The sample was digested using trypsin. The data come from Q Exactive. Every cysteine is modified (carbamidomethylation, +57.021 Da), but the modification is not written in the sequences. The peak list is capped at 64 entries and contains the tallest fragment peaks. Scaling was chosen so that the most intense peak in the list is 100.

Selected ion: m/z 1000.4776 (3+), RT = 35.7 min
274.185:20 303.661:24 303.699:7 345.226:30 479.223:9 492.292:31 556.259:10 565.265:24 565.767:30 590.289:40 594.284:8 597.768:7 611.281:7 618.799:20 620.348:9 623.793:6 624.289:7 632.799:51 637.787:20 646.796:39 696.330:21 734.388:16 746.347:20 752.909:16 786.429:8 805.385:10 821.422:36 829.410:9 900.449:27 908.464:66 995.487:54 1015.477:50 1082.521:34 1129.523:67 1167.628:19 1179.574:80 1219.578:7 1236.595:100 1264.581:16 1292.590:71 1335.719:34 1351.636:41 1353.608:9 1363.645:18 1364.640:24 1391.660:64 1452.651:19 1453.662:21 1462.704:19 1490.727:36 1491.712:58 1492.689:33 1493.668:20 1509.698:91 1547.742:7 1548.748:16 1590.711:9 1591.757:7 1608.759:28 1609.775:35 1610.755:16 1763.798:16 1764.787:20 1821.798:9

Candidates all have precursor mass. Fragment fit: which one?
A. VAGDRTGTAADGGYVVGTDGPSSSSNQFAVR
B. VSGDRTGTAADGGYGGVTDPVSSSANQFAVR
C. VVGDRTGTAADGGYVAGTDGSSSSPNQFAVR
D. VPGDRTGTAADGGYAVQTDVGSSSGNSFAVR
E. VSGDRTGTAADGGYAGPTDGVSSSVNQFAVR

The peptide is VAGDRTGTAADGGYVVGTDGPSSSSNQFAVR (A).

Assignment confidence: 99%
Annotation: y12 = 1236.595 | y15 = 1509.698 | y11 = 1179.574 | b14 = 1292.590 | b13 = 1129.523 | y8 = 908.464 | b15 = 1391.660 | y15-H2O = 1491.712 | y9 = 995.487 | b11 = 1015.477 | y13 = 1351.636 | y11^2 = 590.289 | b14^2 = 646.796 | y7 = 821.422 | b16 = 1490.727 | y16 isotope = 1609.775 | y10 = 1082.521 | y15-NH3 = 1492.689 | y4 = 492.292 | y3 = 345.226 | b13^2 isotope = 565.767 | y16 = 1608.759 | b10 = 900.449 | b13^2 = 565.265 | y14 isotope = 1453.662 | b15^2 = 696.330 | b14-H2O^2 = 637.787 | b19 isotope = 1764.787 | y12^2 = 618.799 | y15-H2O^2 = 746.347 | y2 = 274.185 | y14 = 1452.651 | b29^2 = 1363.645 | a14 = 1264.581 | b19 = 1763.798 | y6 = 734.388 | b13-H2O^2 = 556.259 | b9 = 829.410 | y5 = 620.348 | y16-NH3 = 1591.757 | y12-NH3 = 1219.578 | b17 = 1547.742